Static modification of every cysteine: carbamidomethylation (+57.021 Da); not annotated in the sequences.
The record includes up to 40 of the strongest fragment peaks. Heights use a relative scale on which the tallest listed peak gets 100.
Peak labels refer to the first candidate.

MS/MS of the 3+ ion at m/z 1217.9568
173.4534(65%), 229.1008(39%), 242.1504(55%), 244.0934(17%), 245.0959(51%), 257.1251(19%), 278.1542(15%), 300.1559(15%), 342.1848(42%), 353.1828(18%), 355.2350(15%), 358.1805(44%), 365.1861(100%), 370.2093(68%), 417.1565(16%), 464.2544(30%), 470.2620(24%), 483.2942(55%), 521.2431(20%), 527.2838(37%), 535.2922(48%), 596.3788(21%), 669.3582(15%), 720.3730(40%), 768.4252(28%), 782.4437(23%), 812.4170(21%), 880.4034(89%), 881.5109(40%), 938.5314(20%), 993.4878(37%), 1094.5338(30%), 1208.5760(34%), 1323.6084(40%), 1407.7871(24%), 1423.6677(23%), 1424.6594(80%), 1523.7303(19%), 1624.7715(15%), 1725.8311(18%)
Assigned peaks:
m/z 278.1542: y2 +MK
m/z 365.1861: y3 +S
m/z 464.2544: y4 +V
m/z 535.2922: y5 +A
m/z 720.3730: y7 +GQ
m/z 880.4034: y8 +C
m/z 993.4878: y9 +I
m/z 1094.5338: y10 +T
m/z 1208.5760: y11 +N
m/z 1423.6677: y13 +TN
m/z 242.1504: b2 +LQ
m/z 370.2093: b3 +Q
m/z 483.2942: b4 +L
m/z 596.3788: b5 +I
m/z 782.4437: b7 +DA
m/z 881.5109: b8 +V
m/z 938.5314: b9 +G
m/z 1407.7871: b13
m/z 353.1828: b3-NH3
m/z 244.0934: int(EN)
m/z 245.0959: int(PM[Oxidation])
m/z 257.1251: int(QQ)
m/z 300.1559: int(IDA)
m/z 355.2350: int(QLI)
m/z 358.1805: int(IPM[Oxidation])
m/z 417.1565: int(CGQA)
m/z 470.2620: int(QLID)
m/z 521.2431: int(PM[Oxidation]IY)
Match: LQQLIDAVGIENIPM[Oxidation]IYTTVTNNTICGQAVSMK - 0.95
Mods: oxidation on M15
Elemental formula: C157H263N41O52S3
Precursor mass error: +3.5 ppm
Share of listed intensity explained: 70%
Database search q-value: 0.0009
Protein match: Beta-eliminating lyase (tnaA, D5RF17)
Position in protein: 226-258
Protein's organism: Fusobacterium nucleatum
Order not fixed by the main ion series: L1-Q2, D6-A7, I10-I13, P14-V20, T21-N22, G27-Q28, M32-K33

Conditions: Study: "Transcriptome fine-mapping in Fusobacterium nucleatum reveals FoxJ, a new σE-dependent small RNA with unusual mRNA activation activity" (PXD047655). Organism(s): Fusobacterium nucleatum subsp. nucleatum ATCC 23726. Experimental condition: strain: ATCC 23726; material: cells; genome: NZ_CP028109.1. Protease for the digest: trypsin. Instrument: Orbitrap Fusion, HCD.